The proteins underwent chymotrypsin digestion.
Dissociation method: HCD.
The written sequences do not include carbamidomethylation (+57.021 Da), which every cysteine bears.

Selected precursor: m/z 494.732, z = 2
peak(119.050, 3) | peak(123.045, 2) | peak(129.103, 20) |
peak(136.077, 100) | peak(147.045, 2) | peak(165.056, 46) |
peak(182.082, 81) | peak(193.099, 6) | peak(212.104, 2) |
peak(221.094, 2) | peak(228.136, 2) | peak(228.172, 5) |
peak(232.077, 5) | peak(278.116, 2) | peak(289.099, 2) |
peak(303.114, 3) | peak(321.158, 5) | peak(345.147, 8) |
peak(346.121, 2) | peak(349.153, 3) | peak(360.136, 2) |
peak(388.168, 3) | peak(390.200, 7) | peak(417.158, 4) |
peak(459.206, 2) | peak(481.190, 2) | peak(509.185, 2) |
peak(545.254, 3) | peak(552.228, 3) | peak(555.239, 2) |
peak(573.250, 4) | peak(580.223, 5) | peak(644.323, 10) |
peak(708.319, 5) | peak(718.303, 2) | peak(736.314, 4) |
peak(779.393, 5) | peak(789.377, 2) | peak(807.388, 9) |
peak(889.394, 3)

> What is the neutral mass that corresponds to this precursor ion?
The expression (m/z − 1.00728) × 2 evaluates to 987.449 Da.

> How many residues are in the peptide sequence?
Its length is 9 residues.

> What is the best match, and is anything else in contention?
VKACAGGYY - very high

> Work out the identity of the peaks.
ion	m/z
y1+	182.082
y2+	345.147
y8+	889.394
b2+	228.172
b7+	644.323
b8+	807.388
b8-H2O+	789.377
a8+	779.393
internal GY-CO	193.099
internal GY	221.094
internal AC	232.077
internal GGY	278.116
internal CAG	289.099
internal ACA	303.114
internal CAGG	346.121
internal AGGY	349.153
internal ACAG	360.136
imm. Y	136.077

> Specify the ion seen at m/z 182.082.
The peak at m/z 182.082 is assigned to y1+, which represents the last residue (Y), charge 1+.

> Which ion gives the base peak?
m/z 136.077 is assigned as imm. Y, that is, the immonium ion of tyrosine.

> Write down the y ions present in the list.
y1, y2 and y8.

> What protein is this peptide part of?
Uromodulin (UMOD, P07911), residues 264 to 272.